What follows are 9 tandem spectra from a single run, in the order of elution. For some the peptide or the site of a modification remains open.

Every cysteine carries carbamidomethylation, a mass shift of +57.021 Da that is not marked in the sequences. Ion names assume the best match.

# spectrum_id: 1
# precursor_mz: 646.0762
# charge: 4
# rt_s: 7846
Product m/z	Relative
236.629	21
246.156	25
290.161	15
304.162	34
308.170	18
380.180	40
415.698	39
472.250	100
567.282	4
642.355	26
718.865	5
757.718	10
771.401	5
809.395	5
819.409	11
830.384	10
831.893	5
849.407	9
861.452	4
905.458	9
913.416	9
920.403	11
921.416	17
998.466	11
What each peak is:
* 246.16 = y2
* 472.25 = y4
* 236.63 = y4(2+)
* 642.36 = y6
* 771.40 = y7
* 819.41 = y15(2+)
* 380.18 = b7(2+)
* 830.38 = b8
* 415.70 = b8(2+)
Ranking:
  AHEHGVQALALTDHDTLEGLPEAR as its M+1 isotope: 90%
Mods: none
Source protein: TrpH family protein (PP_4500, Q88EG4)
Location: 25-48
Order not fixed by the main ion series: A1-Q7, A10-L17, G19-L20, P21-E22, A23-R24

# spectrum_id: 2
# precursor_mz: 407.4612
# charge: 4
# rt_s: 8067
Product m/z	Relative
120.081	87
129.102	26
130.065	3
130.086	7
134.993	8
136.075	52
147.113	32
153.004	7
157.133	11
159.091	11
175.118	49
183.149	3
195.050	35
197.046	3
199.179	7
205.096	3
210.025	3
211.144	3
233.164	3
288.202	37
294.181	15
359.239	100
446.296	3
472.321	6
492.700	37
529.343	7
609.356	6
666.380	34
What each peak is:
* 175.12 = y1
* 288.20 = y2
* 359.24 = y3
* 472.32 = y4
* 529.34 = y5
* 492.70 = b8(2+)
* 136.08 = imm Y
* 159.09 = imm W
Ranking:
  YSAHHWSDLGLALR as its M+1 isotope: 90%
Mods: none
Source protein: Methlytransferase, UbiE/COQ5 family (PP_1987, Q88LE6)
Location: 118-131
Order not fixed by the main ion series: Y1-D8

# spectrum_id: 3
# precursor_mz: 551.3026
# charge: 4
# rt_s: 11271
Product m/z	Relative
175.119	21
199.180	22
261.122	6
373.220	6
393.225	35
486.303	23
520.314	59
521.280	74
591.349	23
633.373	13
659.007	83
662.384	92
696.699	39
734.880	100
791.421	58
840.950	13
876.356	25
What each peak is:
* 175.12 = y1
* 393.23 = y3
* 521.28 = y4
* 659.01 = y15(3+)
* 696.70 = y16(3+)
* 734.88 = b11(2+)
* 791.42 = b12(2+)
* 840.95 = b13(2+)
* 199.18 = a2
Ranking:
  LIDRWLEERQELVQAFR as its M+1 isotope: 90%
Mods: none
Source protein: Transcriptional regulatory protein AlgQ (algQ, Q88RE1)
Location: 18-34
Order not fixed by the main ion series: D3-E11, A15-F16

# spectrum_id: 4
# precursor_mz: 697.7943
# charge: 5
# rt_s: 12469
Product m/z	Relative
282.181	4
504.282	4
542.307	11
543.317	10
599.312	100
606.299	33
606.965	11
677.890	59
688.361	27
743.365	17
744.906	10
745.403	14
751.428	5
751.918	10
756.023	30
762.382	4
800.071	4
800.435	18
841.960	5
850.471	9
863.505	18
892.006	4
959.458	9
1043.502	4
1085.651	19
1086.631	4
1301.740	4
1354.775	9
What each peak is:
* 1085.65 = y10
* 543.32 = y10(2+)
* 1354.78 = y13
* 677.89 = y13(2+)
* 751.43 = y14(2+)
* 892.01 = y17(2+)
* 850.47 = b17(2+)
* 282.18 = b3-NH3
* 841.96 = b17-NH3(2+)
Ranking:
  GLKPLAVIHGHAAFADTPALFPTAPIGAIDKLMK as its M+3 isotope: 60%
  something else: 40%

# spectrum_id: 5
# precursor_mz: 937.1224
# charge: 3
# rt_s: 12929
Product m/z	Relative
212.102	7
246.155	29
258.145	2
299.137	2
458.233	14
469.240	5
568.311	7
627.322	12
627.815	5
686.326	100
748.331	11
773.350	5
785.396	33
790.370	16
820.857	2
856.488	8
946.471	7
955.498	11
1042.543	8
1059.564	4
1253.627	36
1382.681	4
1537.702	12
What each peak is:
* 246.16 = y2
* 458.23 = y4
* 686.33 = y6
* 785.40 = y7
* 955.50 = y9
* 1042.54 = y10
* 1253.63 = y12
* 627.32 = y12(2+)
* 1382.68 = y13
* 258.15 = b3
* 790.37 = b8
* 773.35 = b8-NH3
* 212.10 = internal PN
* 299.14 = internal PNS
* 469.24 = internal PNSGI
* 568.31 = internal PNSGIV
Ranking:
  SGIAAENFP(ox)FCTIEPNSGIVPMPDAR as its M+3 isotope: 75%
  something else: 25%

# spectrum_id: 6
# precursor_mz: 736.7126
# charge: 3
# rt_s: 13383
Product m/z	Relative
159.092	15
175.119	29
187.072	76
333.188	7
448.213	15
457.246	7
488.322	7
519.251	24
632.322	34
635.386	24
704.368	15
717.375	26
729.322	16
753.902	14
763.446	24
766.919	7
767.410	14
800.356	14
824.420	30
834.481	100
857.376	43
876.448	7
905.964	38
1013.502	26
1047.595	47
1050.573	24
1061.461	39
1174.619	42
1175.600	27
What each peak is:
* 175.12 = y1
* 488.32 = y4
* 635.39 = y5
* 763.45 = y6
* 834.48 = y7
* 1047.60 = y9
* 729.32 = b6
* 800.36 = b7
* 857.38 = b8
* 1061.46 = b10
Ranking:
  HYDEALAGFGVNVAQFSLLR as its M+1 isotope: 99%
Mods: none
Source protein: Transcriptional regulator, MarR family (PP_1683, Q88M91)
Location: 21-40
Order not fixed by the main ion series: H1-L6, F9-G10, N12-V13, S17-L19

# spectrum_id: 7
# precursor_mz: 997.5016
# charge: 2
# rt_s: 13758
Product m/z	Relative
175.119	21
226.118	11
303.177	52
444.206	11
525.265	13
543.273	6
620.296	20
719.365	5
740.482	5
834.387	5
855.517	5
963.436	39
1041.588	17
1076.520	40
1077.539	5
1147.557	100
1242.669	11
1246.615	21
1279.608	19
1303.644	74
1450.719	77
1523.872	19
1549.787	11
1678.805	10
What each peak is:
* 175.12 = y1
* 303.18 = y2
* 620.30 = y5
* 719.37 = y6
* 834.39 = y7
* 963.44 = y8
* 1076.52 = y9
* 1147.56 = y10
* 1246.62 = y11
* 1303.64 = y12
* 1450.72 = y13
* 1549.79 = y14
* 1678.81 = y15
* 444.21 = b5
* 543.27 = b6
* 226.12 = b3-H2O
* 525.27 = b6-H2O
Ranking:
  ATAAEVFGVALEDVTTDQR as its M+1 isotope: 99%
Mods: none
Source protein: DNA polymerase I (polA, Q88RK6)
Location: 723-741
Order not fixed by the main ion series: A1-A4, T15-D17

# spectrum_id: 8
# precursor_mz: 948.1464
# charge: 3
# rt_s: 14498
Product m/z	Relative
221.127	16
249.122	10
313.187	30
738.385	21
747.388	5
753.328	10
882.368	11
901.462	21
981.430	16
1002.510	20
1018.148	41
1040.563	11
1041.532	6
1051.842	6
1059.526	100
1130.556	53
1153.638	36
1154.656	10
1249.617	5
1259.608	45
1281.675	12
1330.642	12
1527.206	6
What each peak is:
* 738.39 = y5
* 901.46 = y6
* 1002.51 = y7
* 1059.53 = y8
* 1130.56 = y9
* 1259.61 = y10
* 1330.64 = y11
* 249.12 = b2
* 1040.56 = b10
* 1153.64 = b11
* 1281.68 = b12
* 1041.53 = y8-H2O
* 747.39 = b14-H2O(2+)
* 221.13 = a2
* 313.19 = internal AQL
Ranking:
  TFAQLAGHTLLQETAEAGTYTYWLR as its M+1 isotope: 90%
Mods: none
Source protein: Sulfurtransferase (tusA-I, Q88NH6)
Location: 53-77
Order not fixed by the main ion series: T1-F2, A3-L10, E13-T14, T21-R25

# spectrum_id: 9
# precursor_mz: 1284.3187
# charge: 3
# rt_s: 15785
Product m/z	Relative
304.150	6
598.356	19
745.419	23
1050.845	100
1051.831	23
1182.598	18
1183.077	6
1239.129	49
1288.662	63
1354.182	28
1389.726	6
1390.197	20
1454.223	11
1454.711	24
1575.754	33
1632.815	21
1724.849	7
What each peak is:
* 304.15 = y3
* 598.36 = b6
* 745.42 = b7
* 1182.60 = b23(2+)
* 1239.13 = b24(2+)
* 1288.66 = b25(2+)
* 1354.18 = b26(2+)
* 1454.22 = b28(2+)
* 1575.75 = b30(2+)
Ranking:
  VGDKVVFGPYSGSNTVKVDGEDLLVMAENEILAVVEG as its M+1 isotope: 70%
  VGDKVVFGPYSGSNTVKVDGEDLLVMAEN(deam)EILAVVEG: 15%
  something else: 15%
The extra dalton could be deamidation or an isotope peak.
Source protein: Co-chaperonin GroES (groES, Q88N56)
Location: 61-97

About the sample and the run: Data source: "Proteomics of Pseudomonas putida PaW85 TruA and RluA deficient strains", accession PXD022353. The sample was prepared from Pseudomonas putida KT2440. Recorded for this sample: strain: PaW85 (KT2440 isogenic); material: whole cells; genotype: rluA deletion; medium: M9 glucose + casamino acids; time: mid-log phase. Proteins were digested with trypsin. The instrument used was LTQ Orbitrap XL.